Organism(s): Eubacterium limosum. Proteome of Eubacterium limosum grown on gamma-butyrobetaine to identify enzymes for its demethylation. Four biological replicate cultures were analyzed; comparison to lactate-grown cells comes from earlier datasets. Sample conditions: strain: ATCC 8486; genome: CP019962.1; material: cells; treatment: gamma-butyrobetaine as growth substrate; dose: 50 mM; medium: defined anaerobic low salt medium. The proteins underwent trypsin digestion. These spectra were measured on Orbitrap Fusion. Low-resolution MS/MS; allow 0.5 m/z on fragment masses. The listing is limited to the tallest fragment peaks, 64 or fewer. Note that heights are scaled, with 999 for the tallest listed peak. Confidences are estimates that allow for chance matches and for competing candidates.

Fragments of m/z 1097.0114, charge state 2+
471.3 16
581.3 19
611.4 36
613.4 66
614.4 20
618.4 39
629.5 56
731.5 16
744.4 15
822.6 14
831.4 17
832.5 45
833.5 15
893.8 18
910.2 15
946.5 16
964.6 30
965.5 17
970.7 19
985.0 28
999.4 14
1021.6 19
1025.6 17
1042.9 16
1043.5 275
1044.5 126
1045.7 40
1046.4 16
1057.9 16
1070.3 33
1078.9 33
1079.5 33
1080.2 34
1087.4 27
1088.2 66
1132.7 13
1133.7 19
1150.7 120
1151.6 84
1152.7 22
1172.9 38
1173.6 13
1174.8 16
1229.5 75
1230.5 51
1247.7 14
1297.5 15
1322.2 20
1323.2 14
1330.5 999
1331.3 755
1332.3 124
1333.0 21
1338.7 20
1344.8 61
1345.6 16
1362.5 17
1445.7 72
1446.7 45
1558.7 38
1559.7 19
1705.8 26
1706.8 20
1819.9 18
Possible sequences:
- QFVIFLTDGEPN[+0.9840]SYSGFDR 98%
Modifications: deamidation on N12; Backbone bonds with an ion: 5 of 18; Precursor neutral mass: 2192.008 Da; Order not fixed by the main ion series: Q1-I4, T7-D8, G9-E10, P11-R19
Peak identities: 1043.5 -> y9, 1044.5 -> y9 isotope, 1150.7 -> b10, 1151.6 -> b10 isotope, 1445.7 -> y13, 1088.2 -> precursor-H2O(2+), 832.5 -> b7-NH3, 1446.7 -> y13 isotope, 618.4 -> b5-NH3, 1558.7 -> y14, 964.6 -> b8, 1705.8 -> y15, 1706.8 -> y15 isotope, 1559.7 -> y14 isotope, 965.5 -> b8 isotope, 833.5 -> b7-NH3 isotope